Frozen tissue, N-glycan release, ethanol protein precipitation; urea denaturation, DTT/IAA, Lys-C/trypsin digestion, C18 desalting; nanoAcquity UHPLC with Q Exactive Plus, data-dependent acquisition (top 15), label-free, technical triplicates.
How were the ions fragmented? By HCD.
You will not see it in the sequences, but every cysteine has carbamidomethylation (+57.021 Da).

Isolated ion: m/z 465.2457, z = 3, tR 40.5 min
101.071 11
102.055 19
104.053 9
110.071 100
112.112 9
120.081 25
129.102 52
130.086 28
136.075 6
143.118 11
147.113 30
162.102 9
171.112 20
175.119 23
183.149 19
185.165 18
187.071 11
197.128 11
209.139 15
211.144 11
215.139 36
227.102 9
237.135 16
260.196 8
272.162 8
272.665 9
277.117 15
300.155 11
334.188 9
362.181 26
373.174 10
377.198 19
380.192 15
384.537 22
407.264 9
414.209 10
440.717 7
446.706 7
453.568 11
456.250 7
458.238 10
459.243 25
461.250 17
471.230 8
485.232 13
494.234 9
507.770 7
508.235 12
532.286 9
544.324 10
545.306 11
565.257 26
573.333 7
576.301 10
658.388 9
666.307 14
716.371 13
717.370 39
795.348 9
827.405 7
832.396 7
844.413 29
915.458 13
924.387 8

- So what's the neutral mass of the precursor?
  It is 1392.715 Da, since (m/z − 1.00728) × 3 gives that value.

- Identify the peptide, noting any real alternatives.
  ELHVAQGDHFIK, confident

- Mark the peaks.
  Imm-H	110.071
y1-H2O+	129.102
b7-H2O+	717.370
a2+	215.139
y1+	147.113
y1-NH3+	130.086
b3-H2O+	362.181
Imm-F	120.081
precursor-H2O+++	459.243
y10+++	384.537
VA internal	171.112
a1+	102.055
b4-H2O+	461.250
HV internal	237.135
b3+	380.192
HV-CO internal	209.139
y6+	716.371
y8+	915.458
b9-H2O++	485.232
VA-CO internal	143.118
Imm-Q	101.071
y7-NH3++	414.209
y4+	544.324
y10++	576.301
y8++	458.238
y4++	272.665
b5-H2O+	532.286
y3+	407.264
b9++	494.234
y2+	260.196
y7-NH3+	827.405
y9++	507.770
b8-H2O+	832.396